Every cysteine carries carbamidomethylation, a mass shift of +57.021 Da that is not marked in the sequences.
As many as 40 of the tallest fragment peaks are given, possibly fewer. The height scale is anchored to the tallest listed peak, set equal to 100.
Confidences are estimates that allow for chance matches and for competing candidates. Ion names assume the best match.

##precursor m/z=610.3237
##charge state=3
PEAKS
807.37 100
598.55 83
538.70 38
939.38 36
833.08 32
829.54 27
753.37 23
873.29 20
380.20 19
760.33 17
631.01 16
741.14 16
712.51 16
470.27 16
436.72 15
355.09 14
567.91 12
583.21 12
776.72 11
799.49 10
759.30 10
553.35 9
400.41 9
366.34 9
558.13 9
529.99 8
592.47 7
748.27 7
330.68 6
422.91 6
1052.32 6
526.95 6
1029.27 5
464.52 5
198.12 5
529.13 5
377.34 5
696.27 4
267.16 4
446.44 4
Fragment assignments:
583.21: y5
696.27: y6
753.37: y7
377.34: y7++
939.38: y8
470.27: y8++
1052.32: y9
526.95: y9++
807.37: y15++
198.12: b2-H2O
380.20: b8-H2O++
436.72: b9-H2O++
558.13: b11-H2O++
833.08: b16-H2O++
538.70: b10++ or y15+++
741.14: b14-H2O++ or b14-NH3++
759.30: y14++ or b8-H2O
776.72: b15-H2O++ or b15-NH3++
Putative IDs: {"QSPGGHNVIWGLHDALK": "90%", "QSPGGHNVIWGLHDAIK": "5%"}
Mods: none
Calculated monoisotopic mass: 1827.9380 Da
Share of listed intensity explained: 55%
Cleavages seen: 6 of 16

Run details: The specimen is from Oryza sativa. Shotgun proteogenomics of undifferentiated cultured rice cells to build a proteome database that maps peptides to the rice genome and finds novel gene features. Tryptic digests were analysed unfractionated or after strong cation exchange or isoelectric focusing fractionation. Tryptic digests of cultured rice cell proteins, optionally fractionated by SCX or IEF; nanoLC-MS/MS on an LTQ Orbitrap hybrid ion trap-orbitrap. Experimental condition: material: undifferentiated cultured cells; extract: tryptic digest; fraction: IEF fraction 5. The protease used was trypsin. Spectrometer: LTQ Orbitrap. Fragment m/z values are accurate only to about 0.5.